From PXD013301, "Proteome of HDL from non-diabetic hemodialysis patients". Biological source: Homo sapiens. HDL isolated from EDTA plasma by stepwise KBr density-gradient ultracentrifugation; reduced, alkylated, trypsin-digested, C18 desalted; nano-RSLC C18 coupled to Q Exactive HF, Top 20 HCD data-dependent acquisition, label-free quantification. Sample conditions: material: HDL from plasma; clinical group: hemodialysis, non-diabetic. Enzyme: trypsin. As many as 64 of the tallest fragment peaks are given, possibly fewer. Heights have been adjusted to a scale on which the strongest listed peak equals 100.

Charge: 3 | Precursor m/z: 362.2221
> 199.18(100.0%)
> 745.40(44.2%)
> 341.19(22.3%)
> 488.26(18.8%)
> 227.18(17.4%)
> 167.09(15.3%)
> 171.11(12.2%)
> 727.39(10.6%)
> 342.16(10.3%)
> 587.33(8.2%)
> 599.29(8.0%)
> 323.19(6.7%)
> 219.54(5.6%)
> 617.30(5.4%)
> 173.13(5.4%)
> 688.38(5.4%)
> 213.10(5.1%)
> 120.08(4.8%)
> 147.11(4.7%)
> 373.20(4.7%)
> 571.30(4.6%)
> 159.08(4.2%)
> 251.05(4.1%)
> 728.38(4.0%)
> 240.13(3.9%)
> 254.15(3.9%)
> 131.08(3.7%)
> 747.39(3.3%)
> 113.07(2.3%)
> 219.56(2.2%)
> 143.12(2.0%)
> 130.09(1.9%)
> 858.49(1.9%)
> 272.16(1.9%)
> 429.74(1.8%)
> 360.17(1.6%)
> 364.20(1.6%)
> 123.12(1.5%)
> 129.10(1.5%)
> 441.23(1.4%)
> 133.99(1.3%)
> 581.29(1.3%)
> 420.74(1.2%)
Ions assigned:
| m/z | ion |
|---|---|
| 120.08 | imm(F) |
| 129.10 | y_1-H2O |
| 130.09 | y_1-NH3 |
| 131.08 | internal GT-CO |
| 143.12 | internal IG-CO |
| 147.11 | y_1 |
| 159.08 | internal GT |
| 171.11 | internal IG |
| 199.18 | a_2 |
| 227.18 | b_2 |
| 254.15 | internal IGT-H2O |
| 272.16 | internal IGT |
| 341.19 | y_2 |
| 342.16 | internal FH[+57.0215] |
| 364.20 | y_6-H2O++ |
| 373.20 | y_6++ |
| 420.74 | y_7-H2O++ |
| 429.74 | y_7++ |
| 441.23 | internal VFH[+57.0215] |
| 488.26 | y_3 |
| 587.33 | y_4 |
| 688.38 | y_5 |
| 727.39 | y_6-H2O |
| 745.40 | y_6 |
| 858.49 | y_7 |
Proposed peptide: LLIGTVFH[+57.0215]K
Match confidence: low
Alternatives: ILIGTVFH[+57.0215]K, low